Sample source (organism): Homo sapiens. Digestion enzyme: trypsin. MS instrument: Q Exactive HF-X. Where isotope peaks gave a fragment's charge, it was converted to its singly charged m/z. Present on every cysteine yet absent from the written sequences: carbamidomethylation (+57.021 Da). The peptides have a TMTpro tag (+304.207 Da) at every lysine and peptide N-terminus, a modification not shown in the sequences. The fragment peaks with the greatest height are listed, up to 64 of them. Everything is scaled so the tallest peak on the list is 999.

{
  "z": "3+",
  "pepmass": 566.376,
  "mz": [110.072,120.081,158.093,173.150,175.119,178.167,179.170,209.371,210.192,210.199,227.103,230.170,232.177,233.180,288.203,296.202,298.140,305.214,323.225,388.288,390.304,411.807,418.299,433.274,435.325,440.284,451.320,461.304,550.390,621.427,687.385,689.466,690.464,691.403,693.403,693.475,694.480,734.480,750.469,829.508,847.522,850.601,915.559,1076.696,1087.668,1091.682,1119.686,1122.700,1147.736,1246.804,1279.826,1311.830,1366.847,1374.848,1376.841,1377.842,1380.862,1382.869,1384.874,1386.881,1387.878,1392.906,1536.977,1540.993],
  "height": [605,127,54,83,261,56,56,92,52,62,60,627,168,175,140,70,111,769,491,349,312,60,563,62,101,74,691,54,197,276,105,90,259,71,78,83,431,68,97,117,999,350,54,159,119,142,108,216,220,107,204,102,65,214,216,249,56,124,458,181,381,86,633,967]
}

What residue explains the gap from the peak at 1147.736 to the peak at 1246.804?
The distance between the peaks is 99.068, which fits the residue mass of valine (V), 99.068.

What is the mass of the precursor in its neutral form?
1696.106 Da, where the mass equals 3 times (m/z − 1.00728).

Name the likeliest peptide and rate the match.
IKPEAVK (confidence 99%)

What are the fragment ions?
298.140: internal-PEA, 305.214: whole tag, 390.304: a1+, 418.299: b1+, 451.320: y1+, 550.390: y2+, 621.427: y3+, 750.469: y4+, 829.508: y5-H2O+, 847.522: y5+, 850.601: b2+, 1076.696: b4+, 1147.736: b5+, 1246.804: b6+, 1279.826: y6+

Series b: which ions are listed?
b1, b2, b4, b5 and b6.

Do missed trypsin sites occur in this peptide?
None.

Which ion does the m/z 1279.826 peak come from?
You are looking at y6+ at m/z 1279.826, which corresponds to the last 6 residues (KPEAVK), charge 1+.